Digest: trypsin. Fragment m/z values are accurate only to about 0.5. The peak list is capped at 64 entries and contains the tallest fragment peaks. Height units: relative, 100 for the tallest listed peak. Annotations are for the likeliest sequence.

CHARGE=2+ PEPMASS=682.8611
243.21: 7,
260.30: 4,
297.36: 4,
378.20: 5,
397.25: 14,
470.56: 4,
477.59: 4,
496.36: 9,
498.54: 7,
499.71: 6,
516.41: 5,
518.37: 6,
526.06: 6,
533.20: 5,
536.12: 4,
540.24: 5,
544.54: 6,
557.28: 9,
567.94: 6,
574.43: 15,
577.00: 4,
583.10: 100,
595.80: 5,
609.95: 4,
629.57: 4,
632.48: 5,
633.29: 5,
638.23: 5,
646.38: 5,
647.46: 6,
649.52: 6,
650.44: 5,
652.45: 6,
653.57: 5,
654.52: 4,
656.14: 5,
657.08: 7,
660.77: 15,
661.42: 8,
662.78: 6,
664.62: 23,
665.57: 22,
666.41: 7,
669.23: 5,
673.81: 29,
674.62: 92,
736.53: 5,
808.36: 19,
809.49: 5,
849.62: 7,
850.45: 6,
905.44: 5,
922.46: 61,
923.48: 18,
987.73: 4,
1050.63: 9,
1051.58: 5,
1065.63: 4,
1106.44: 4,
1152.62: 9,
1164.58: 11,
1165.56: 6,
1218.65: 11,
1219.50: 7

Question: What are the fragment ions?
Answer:
| m/z | ion |
|---|---|
| 260.30 | y2 +IK |
| 516.41 | y4 +QQ |
| 808.36 | y6 +EY |
| 922.46 | y7 +N |
| 1050.63 | y8 +K |
| 1164.58 | y9 +N |
| 583.10 | y9²⁺ |
| 632.48 | y10²⁺ +V |
| 557.28 | b5 |
| 1218.65 | b10 |
| 243.21 | y2-NH3 |
| 905.44 | y7-NH3 |
| 540.24 | b5-NH3 |
| 669.23 | b6-NH3 |
| 673.81 | prec-H2O²⁺ |
| 809.49 | y6+i |
| 923.48 | y7+i |
| 1051.58 | y8+i |
| 1165.56 | y9+i |
| 1219.50 | b10+i |

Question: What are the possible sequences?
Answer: TVNKNEYQQIK, 0.99

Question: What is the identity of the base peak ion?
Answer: m/z 583.10 is due to y9²⁺, that is, the last 9 residues (NKNEYQQIK), charge 2+.

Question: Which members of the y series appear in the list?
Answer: y2, y4, y6, y7, y8, y9 and y10.

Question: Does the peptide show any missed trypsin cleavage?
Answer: Yes, 1: after K4.